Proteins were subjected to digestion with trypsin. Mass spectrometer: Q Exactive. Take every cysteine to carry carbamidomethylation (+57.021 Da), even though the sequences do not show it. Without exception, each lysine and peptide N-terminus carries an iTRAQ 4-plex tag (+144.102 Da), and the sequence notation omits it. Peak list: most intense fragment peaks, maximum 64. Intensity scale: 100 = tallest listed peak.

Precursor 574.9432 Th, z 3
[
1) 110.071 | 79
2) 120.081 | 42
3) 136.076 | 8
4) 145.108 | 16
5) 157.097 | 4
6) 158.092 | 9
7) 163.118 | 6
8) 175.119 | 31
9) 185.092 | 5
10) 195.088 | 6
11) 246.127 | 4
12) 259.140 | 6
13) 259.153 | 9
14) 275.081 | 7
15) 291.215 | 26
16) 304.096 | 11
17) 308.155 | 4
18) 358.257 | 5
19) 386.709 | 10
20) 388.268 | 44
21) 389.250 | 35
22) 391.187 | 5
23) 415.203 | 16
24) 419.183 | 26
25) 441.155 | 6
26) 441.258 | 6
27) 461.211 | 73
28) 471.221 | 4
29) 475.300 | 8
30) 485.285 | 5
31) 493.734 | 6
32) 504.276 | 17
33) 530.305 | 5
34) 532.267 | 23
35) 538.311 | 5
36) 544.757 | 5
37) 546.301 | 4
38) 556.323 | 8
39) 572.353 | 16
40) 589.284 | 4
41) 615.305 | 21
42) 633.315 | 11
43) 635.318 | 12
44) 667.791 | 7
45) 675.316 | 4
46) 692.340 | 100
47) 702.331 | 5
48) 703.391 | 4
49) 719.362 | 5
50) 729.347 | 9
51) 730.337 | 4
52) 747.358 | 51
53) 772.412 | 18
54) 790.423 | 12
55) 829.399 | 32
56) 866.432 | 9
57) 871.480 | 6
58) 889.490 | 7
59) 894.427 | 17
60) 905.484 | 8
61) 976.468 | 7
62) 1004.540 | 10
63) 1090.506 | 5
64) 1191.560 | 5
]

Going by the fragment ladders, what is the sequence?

The precursor at m/z 574.9432 with charge 3+ has a neutral mass of 1721.808 Da.

y-ion series, C-terminus onward, starting at 19.018 (water plus a proton):
y1 175.119: +156.101 = R
y3 389.250: +214.131 = possibly L/I + T (order not shown)
y4 504.276: +115.026 = D
y5 635.318: +131.042 = M
y6 692.340: +57.022 = G
y7 829.399: +137.059 = H
y8 976.468: +147.069 = F
y9 1090.506: +114.038 = N
y10 1191.560: +101.054 = T
From: last y ion; to: whole peptide (MH+); difference: 531.26 = a gap, left open

b ladder from the N-terminus, baseline proton = 1.007:
b1 259.153: +258.146 = N with the terminal +144.10
b2 419.183: +160.030 = C(+57.02)
b3 532.267: +113.084 = L/I
b4 633.315: +101.048 = T
b5 747.358: +114.043 = N
b6 894.427: +147.069 = F

Sequence with mass gaps: NCLTNFHGMD[gap 214.131]R. Leu and Ile weigh the same, so both are written L.

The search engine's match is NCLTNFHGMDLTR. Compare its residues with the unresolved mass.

LT accounts for the 214.131 gap (calc. 214.132).
The whole peptide comes to 1721.810 Da, against 1721.808 measured.

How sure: high, 99%
Peak identities: 110.07 -> H immonium, 120.08 -> F immonium, 145.11 -> whole tag, 158.09 -> y1-NH3, 175.12 -> y1, 195.09 -> internal HG, 259.14 -> y2-NH3, 259.15 -> b1, 304.10 -> internal GMD, 389.25 -> y3, 391.19 -> a2, 415.20 -> y7^2, 419.18 -> b2, 441.16 -> internal HGMD, 504.28 -> y4, 532.27 -> b3, 544.76 -> b8^2, 615.31 -> b4-H2O, 633.32 -> b4, 635.32 -> y5, 667.79 -> b10^2, 675.32 -> y6-NH3, 692.34 -> y6, 719.36 -> a5, 729.35 -> b5-H2O, 730.34 -> b5-NH3, 747.36 -> b5, 829.40 -> y7, 866.43 -> a6, 894.43 -> b6, 976.47 -> y8, 1090.51 -> y9, 1191.56 -> y10